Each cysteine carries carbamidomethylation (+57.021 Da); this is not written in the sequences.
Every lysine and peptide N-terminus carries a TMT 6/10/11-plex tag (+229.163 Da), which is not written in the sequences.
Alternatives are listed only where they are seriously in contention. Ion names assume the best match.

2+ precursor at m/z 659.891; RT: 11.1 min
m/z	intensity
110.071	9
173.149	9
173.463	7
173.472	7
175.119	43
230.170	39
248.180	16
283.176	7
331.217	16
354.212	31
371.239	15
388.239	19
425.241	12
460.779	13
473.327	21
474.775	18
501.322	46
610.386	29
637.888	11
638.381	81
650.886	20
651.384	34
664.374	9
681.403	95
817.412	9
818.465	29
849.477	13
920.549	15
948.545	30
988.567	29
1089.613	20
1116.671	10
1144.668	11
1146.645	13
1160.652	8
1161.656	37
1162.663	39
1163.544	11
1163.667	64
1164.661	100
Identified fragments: imm H = 110.071 | y1 = 175.119 | whole tag = 230.170 | b1 = 331.217 | y3-NH3 = 354.212 | y3 = 371.239 | b2 = 388.239 | b7(2+) = 425.241 | a3 = 473.327 | b8(2+) = 474.775 | b3 = 501.322 | a4 = 610.386 | b4 = 638.381 | p-H2O(2+) = 650.886 | p-NH3(2+) = 651.384 | y7-NH3 = 664.374 | y7 = 681.403 | y8 = 818.465 | b7 = 849.477 | a8 = 920.549 | b8 = 948.545 | y10 = 988.567 | a10 = 1116.671 | b10 = 1144.668
Peptide candidates:
#1 TGLHPGGVPVR (high)
Mods: only the fixed ones
Theoretical neutral mass: 1317.7720 Da
Bonds covered: 7 of 10
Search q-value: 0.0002
Taxon: Chaetomium thermophilum
Precursor neutral mass: 1317.767 Da

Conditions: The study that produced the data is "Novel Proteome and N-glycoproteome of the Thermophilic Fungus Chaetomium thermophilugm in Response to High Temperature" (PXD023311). Organism: Thermochaetoides thermophila. The sample: strain: CGMCC 3.17990; material: mycelium; medium: CCM medium; time: 3 days growth; temperature: 30, 50 and 55 °C mixed in one TMT set; fraction: 3. Proteins were proteolysed with trypsin. Instrument used: Q Exactive Plus. Fragmentation used: HCD.